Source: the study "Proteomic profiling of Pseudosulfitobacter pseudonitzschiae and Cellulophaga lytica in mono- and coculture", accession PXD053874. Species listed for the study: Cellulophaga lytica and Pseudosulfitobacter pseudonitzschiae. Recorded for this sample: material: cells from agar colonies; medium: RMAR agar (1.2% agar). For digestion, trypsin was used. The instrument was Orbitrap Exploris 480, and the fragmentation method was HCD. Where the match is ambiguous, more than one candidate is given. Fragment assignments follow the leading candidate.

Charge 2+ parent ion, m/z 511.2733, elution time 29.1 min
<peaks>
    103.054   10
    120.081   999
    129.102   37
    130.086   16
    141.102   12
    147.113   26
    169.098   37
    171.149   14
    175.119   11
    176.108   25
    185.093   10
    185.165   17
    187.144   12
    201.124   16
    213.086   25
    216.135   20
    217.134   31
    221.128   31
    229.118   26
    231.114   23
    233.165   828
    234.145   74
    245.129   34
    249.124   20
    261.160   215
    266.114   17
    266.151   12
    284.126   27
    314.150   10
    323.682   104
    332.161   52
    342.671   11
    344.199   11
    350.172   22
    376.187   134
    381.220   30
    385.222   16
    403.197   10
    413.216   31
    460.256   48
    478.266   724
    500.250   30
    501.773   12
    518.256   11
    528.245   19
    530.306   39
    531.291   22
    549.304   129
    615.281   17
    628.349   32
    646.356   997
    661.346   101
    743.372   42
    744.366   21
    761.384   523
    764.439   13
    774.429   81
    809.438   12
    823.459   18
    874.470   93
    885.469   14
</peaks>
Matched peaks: y1 +K at 147.113, y2 +S at 234.145, y4 +PF at 478.266, y5 +A at 549.304, y6 +P at 646.356, y6^2 at 323.682, y7 +D at 761.384, y8 +L at 874.470, b2 +FL at 261.160, b3 +D at 376.187, y1-18 at 129.102, y1-17 at 130.086, y2-18 at 216.135, y4-18 at 460.256, y5-18 at 531.291, y5-18^2 at 266.151, y6-18 at 628.349, y7-18 at 743.372, a2 at 233.165, internal-PA-28 at 141.102, internal-PA at 169.098, internal-DP-28 at 185.093, internal-LD-28 at 201.124, internal-DP at 213.086, internal-PF-28 at 217.134, internal-LD at 229.118, internal-PF at 245.129, internal-DPA at 284.126, internal-PFS-18 at 314.150, internal-PFS at 332.161, internal-APFS at 403.197, internal-PAPF at 413.216, internal-PAPFS at 500.250, imm F at 120.081
Ranked matches:
1) FLDPAPFSK (firm, 99%)
Modifications: none; Molecular formula: C50H72N10O13; Precursor mass error: +3.9 ppm; Share of listed intensity explained: 90%; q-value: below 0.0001; Protein match: Gliding motility-associated lipoprotein GldB (Celly_2006, F0RDR7); Taxon: Cellulophaga lytica; Observed mass: 1020.532 Da; Order not shown by the fragments: P6-F7